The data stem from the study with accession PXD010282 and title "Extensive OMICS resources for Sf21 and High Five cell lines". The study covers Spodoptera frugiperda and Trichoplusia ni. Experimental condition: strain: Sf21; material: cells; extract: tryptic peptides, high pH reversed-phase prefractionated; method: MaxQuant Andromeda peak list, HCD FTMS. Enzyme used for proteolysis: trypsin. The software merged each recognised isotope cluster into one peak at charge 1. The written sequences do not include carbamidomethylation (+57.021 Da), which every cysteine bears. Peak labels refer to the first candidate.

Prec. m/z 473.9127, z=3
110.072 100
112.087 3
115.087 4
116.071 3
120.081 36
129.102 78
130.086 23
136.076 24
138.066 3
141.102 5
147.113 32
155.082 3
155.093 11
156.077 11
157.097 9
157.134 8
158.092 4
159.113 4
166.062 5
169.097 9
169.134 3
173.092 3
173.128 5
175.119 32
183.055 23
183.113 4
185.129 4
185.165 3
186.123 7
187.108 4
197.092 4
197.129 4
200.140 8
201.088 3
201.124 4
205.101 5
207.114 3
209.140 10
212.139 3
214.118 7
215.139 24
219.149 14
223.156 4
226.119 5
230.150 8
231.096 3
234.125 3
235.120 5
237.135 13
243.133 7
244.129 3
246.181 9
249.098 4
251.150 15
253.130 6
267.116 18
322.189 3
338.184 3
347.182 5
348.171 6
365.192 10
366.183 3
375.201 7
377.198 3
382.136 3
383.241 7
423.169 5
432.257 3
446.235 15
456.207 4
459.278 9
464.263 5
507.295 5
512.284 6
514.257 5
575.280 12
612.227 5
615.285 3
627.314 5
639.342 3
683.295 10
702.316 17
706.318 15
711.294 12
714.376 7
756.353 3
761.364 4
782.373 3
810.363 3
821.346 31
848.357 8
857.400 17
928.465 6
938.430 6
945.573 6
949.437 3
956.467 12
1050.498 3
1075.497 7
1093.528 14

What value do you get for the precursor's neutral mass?
It comes to 1418.716 Da, via (m/z − 1.00728) × 3.

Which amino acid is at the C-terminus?
That is lysine (K).

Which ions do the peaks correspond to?
110.072 = Imm-H, 129.102 = y1-H2O, 147.113 = y1, 130.086 = y1-NH3, 857.400 = y7, 1093.528 = y9, 956.467 = y8, 365.192 = NLH internal, 246.181 = y2, 214.118 = b2, 383.241 = y3, 186.123 = a2, 512.284 = y4, 627.314 = y5, 464.263 = b4, 197.092 = b2-NH3, 338.184 = HVT internal, 382.136 = DEH internal, 756.353 = y6

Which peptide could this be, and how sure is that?
VNLHVTEDEHVK (99%)

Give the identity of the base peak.
The peak at m/z 110.072 is Imm-H: the immonium ion of histidine.

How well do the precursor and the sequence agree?
Referenced to the computed m/z of 473.9124, the error is +0.6 ppm.

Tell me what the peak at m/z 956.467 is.
Ion y8 is the peak at m/z 956.467: the last 8 residues (VTEDEHVK), charge 1+.

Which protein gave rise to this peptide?
SFRICE_019971 (SFRICE_019971, A0A2H1VFN3, Spodoptera frugiperda), residues 83 to 94; the same sequence is also encoded elsewhere (other genes: 1).